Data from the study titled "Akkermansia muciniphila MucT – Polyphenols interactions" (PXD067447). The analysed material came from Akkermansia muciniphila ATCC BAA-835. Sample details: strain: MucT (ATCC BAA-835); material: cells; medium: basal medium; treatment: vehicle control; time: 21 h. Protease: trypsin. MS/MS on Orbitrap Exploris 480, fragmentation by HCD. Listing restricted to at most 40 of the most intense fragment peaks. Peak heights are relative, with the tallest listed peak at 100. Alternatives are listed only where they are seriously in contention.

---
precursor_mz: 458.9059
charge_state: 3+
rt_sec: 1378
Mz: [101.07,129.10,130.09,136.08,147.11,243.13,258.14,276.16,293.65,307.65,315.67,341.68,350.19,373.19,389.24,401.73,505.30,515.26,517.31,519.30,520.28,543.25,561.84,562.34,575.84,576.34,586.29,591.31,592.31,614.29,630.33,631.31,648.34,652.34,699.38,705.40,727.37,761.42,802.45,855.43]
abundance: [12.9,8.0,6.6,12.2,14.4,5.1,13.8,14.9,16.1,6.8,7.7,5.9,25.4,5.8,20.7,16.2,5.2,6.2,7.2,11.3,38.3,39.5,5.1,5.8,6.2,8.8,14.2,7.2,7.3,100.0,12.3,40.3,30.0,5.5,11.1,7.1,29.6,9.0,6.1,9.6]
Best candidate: AGREEALQMLEK - secure, 99%
Chemical formula: C57H99N17O20S
Theoretical neutral mass: 1373.6973 Da
Mass error: -1.0 ppm
Backbone bonds with an ion: 8 of 11
From protein: Thioredoxin domain (Amuc_1841, B2UN47)
Species: Akkermansia muciniphila
Observed mass: 1373.696 Da
Peak labels: 147.11 (y1) | 276.16 (y2) | 389.24 (y3) | 520.28 (y4) | 648.34 (y5) | 761.42 (y6) | 652.34 (y11^2+) | 543.25 (b5) | 614.29 (b6) | 307.65 (b6^2+) | 727.37 (b7) | 855.43 (b8) | 129.10 (y1-18) | 130.09 (y1-17) | 258.14 (y2-18) | 630.33 (y5-18) | 631.31 (y5-17) | 315.67 (y5-18^2+) | 101.07 (a2) | 515.26 (a5) | 586.29 (a6) | 699.38 (a7) | 243.13 (int(LE)) | 373.19 (int(LQM))